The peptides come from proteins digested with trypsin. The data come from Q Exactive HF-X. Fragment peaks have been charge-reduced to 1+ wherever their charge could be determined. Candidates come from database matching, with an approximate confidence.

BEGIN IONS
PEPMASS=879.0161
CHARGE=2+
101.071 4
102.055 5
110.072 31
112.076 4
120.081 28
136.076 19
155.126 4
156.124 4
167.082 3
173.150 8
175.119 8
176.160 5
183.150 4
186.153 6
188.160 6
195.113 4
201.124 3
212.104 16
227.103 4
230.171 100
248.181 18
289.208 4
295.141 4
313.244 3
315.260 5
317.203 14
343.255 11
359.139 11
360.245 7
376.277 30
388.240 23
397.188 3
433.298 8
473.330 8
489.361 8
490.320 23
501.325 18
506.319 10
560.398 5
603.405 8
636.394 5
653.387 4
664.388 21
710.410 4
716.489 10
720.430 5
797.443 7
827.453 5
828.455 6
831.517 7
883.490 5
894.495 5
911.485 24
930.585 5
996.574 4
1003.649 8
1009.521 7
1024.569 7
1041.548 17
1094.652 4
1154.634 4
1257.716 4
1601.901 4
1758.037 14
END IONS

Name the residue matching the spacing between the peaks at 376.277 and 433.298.
The residue matching the gap of 57.021 is glycine (G), residue mass 57.021.

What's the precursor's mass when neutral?
1756.018 Da; that is (m/z − 1.00728) times 2.

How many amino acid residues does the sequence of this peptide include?
Peptide length = 12 residues.

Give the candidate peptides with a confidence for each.
[TMT6plex]-SALYYVDLIGGK[TMT6plex]
Probability: 0.99
Runners-up: none in contention

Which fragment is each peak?
230.17 [whole tag]; 376.28 [y1]; 388.24 [b2]; 490.32 [y3]; 664.39 [b4]; 136.08 [imm. Y]; 501.33 [b3]; 1041.55 [b7]; 317.20 [b1]; 716.49 [y5]; 473.33 [a3]; 603.41 [y4]; 433.30 [y2]; 360.25 [a2]; 831.52 [y6]; 636.39 [a4]; 827.45 [b5]; 930.59 [y7]; 1154.63 [b8]; 289.21 [a1]

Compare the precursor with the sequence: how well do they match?
From the calculated m/z, 879.0161, an error of 0.0 ppm follows.

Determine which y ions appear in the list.
y1, y2, y3, y4, y5, y6 and y7.

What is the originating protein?
Acylamino-acid-releasing enzyme (APEH, P13798), residues 280 to 291.

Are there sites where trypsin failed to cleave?
No site was missed.